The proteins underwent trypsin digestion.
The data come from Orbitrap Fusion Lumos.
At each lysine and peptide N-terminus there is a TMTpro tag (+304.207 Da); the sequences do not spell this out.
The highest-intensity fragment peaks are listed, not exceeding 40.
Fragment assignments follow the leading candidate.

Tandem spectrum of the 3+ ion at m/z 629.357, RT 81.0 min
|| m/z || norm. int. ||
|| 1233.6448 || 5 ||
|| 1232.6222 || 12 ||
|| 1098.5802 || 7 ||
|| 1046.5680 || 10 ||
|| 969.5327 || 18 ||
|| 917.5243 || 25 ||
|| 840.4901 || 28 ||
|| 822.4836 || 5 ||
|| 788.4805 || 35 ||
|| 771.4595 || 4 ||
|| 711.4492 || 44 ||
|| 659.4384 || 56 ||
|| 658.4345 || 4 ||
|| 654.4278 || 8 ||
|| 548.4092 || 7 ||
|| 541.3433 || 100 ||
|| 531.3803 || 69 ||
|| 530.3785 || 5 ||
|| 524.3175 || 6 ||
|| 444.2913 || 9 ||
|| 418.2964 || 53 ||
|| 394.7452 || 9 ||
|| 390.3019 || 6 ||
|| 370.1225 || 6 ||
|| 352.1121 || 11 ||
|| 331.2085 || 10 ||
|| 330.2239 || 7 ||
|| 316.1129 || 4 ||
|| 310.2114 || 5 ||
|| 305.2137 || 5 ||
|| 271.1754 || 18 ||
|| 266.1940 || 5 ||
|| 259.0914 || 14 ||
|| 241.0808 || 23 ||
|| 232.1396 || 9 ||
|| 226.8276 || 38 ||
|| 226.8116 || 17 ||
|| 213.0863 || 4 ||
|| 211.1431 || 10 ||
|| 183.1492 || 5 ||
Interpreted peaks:
int. LP-CO 183.15
int. LP 211.14
y2 232.14
int. EE-H2O 241.08
int. EE 259.09
y5++ 271.18
cleaved tag 305.21
int. PLV 310.21
int. EEG 316.11
y3 331.21
a1 390.30
b1 418.30
y4 444.29
y5-NH3 524.32
b2 531.38
y5 541.34
y6 654.43
b3 659.44
y7 711.45
b4-NH3 771.46
b4 788.48
y8-H2O 822.48
y8 840.49
b5 917.52
y9 969.53
b6 1046.57
y10 1098.58
b8 1232.62
Hits:
1) LLQEEEEGLPLVGR - very strong
Mods: only the fixed ones
Formula: C77[13C]7H141N19[15N]2O27
Intensity explained: 84%
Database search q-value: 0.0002
Precursor neutral mass: 1885.049 Da
Order not fixed by the main ion series: G13-R14